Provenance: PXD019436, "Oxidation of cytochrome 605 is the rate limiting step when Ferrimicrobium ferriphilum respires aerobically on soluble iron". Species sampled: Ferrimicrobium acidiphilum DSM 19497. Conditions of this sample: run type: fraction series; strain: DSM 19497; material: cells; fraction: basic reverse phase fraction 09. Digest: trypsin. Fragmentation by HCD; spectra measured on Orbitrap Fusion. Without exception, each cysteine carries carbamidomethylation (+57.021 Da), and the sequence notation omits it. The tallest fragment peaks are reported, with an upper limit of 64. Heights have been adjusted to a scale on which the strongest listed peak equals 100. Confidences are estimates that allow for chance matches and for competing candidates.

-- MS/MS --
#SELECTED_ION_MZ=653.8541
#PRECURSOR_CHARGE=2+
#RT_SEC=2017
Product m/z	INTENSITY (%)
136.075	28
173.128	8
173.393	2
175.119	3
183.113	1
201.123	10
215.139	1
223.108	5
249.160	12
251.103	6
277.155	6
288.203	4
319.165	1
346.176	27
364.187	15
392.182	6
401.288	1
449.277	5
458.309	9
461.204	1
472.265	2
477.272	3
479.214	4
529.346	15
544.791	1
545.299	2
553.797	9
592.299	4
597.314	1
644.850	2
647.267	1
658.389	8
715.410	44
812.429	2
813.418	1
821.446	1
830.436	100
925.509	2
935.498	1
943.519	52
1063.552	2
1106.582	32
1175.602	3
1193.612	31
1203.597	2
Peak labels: 136.075 is Y immonium, 173.128 is a2, 175.119 is y1, 183.113 is b2-H2O, 201.123 is b2, 223.108 is int. SY-CO, 249.160 is int. YL-CO, 251.103 is int. SY, 277.155 is int. YL, 288.203 is y2, 346.176 is b3-H2O, 364.187 is b3, 392.182 is int. YLD, 401.288 is y3, 449.277 is a4, 458.309 is y4, 472.265 is y9++, 477.272 is b4, 479.214 is int. SYLD, 529.346 is y5, 544.791 is y10-H2O++, 553.797 is y10++, 592.299 is b5, 597.314 is y11++, 644.850 is precursor-H2O++, 658.389 is y6, 715.410 is y7, 812.429 is y8-H2O, 813.418 is y8-NH3, 830.436 is y8, 925.509 is y9-H2O, 943.519 is y9, 1106.582 is y10, 1175.602 is y11-H2O, 1193.612 is y11
Possible sequences:
1. ISYLDGEAGILR (prob. 0.99)
Monoisotopic mass: 1305.6929 Da
Share of listed intensity explained: 97%
Cleavages seen: 11 of 11